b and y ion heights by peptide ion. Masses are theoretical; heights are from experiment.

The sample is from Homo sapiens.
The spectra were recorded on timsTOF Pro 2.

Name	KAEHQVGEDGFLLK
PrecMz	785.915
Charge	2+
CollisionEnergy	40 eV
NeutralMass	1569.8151
> <peak mz="373.281" i="668"/> <y3>
> <peak mz="466.241" i="691"/> <b4>
> <peak mz="520.349" i="158"/> <y4>
> <peak mz="577.371" i="999"/> <y5>
> <peak mz="594.299" i="706"/> <b5>
> <peak mz="692.398" i="188"/> <y6>
> <peak mz="693.368" i="631"/> <b6>
> <peak mz="821.440" i="631"/> <y7>
> <peak mz="878.462" i="909"/> <y8>
> <peak mz="879.432" i="466"/> <b8>
> <peak mz="977.530" i="466"/> <y9>
> <peak mz="994.459" i="390"/> <b9>
> <peak mz="1051.480" i="841"/> <b10>
> <peak mz="1105.589" i="841"/> <y10>
> <peak mz="1198.549" i="353"/> <b11>
> <peak mz="1311.633" i="398"/> <b12>
> <peak mz="1424.717" i="83"/> <b13>
//

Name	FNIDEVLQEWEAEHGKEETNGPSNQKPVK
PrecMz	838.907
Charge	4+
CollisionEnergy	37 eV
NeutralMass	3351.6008
> <peak mz="262.119" i="538"/> <b2>
> <peak mz="343.234" i="356"/> <y3>
> <peak mz="375.203" i="629"/> <b3>
> <peak mz="490.230" i="650"/> <b4>
> <peak mz="599.388" i="377"/> <y5>
> <peak mz="619.272" i="342"/> <b5>
> <peak mz="713.430" i="699"/> <y6>
> <peak mz="714.360" i="622"/> <y13++>
> <peak mz="718.341" i="747"/> <b6>
> <peak mz="831.425" i="147"/> <b7>
> <peak mz="875.448" i="671"/> <y16++>
> <peak mz="897.515" i="475"/> <y8>
> <peak mz="939.969" i="692"/> <y17++>
> <peak mz="954.537" i="245"/> <y9>
> <peak mz="959.483" i="734"/> <b8>
> <peak mz="1027.976" i="363"/> <b17++>
> <peak mz="1040.009" i="747"/> <y19++>
> <peak mz="1088.526" i="377"/> <b9>
> <peak mz="1133.048" i="726"/> <y20++>
> <peak mz="1143.021" i="230"/> <b19++>
> <peak mz="1197.570" i="552"/> <y21++>
> <peak mz="1200.043" i="489"/> <b20++>
> <peak mz="1228.554" i="999"/> <b21++>
> <peak mz="1318.141" i="831"/> <y23++>
//

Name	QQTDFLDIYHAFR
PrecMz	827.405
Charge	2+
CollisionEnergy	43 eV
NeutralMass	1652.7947
> <peak mz="358.172" i="746"/> <b3>
> <peak mz="393.224" i="999"/> <y3>
> <peak mz="530.283" i="760"/> <y4>
> <peak mz="620.267" i="633"/> <b5>
> <peak mz="693.347" i="640"/> <y5>
> <peak mz="806.431" i="471"/> <y6>
> <peak mz="921.458" i="767"/> <y7>
> <peak mz="961.463" i="70"/> <b8>
> <peak mz="1034.542" i="570"/> <y8>
> <peak mz="1397.685" i="338"/> <y11>
//